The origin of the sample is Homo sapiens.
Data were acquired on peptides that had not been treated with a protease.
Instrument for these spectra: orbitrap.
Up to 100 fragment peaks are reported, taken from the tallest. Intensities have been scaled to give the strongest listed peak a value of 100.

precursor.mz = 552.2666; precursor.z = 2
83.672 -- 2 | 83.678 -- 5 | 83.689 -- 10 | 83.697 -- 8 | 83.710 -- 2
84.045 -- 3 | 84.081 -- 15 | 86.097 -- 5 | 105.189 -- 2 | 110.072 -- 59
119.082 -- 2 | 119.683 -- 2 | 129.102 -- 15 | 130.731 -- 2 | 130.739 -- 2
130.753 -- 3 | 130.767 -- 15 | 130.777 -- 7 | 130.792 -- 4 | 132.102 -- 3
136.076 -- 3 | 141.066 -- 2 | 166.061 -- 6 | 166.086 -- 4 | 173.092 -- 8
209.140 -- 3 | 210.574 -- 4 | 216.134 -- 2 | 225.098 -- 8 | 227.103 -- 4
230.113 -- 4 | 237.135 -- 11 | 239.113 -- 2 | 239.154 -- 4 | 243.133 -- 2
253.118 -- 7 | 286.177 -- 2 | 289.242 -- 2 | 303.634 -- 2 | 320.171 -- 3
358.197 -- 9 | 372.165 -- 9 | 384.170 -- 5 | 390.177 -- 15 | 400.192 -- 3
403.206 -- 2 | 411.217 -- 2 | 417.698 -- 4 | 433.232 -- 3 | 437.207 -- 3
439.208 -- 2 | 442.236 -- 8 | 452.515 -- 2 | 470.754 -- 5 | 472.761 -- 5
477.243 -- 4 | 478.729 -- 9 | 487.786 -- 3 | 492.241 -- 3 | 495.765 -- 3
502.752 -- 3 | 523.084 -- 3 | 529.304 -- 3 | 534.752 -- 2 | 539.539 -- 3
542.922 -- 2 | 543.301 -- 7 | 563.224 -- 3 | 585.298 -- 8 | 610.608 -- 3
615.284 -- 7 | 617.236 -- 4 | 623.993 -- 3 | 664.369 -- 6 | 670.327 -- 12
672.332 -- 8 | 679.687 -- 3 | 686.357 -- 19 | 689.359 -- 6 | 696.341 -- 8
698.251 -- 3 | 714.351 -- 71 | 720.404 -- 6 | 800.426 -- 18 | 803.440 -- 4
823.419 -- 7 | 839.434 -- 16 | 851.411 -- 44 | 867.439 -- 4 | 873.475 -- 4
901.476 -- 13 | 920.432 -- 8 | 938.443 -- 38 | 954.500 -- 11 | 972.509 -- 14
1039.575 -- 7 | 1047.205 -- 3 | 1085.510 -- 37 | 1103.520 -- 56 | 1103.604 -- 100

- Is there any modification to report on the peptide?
  No reportable modification.

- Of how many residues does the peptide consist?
  Residues: 9.

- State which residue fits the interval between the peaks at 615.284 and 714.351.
  Difference 99.067, in line with valine (V) (residue mass 99.068).

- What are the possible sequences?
  QRDNTVHSF - 0.98

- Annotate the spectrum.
  * 166.086 = y1 +F
* 253.118 = y2 +S
* 390.177 = y3 +H
* 400.192 = b3 +QRD
* 615.284 = b5 +NT
* 714.351 = b6 +V
* 851.411 = b7 +H
* 938.443 = b8 +S
* 372.165 = y3-H2O
* 696.341 = b6-H2O
* 417.698 = b7-NH3++
* 920.432 = b8-H2O
* 686.357 = a6
* 823.419 = a7
* 1103.520 = prec
* 84.045 = immonium Q-NH3
* 110.072 = immonium H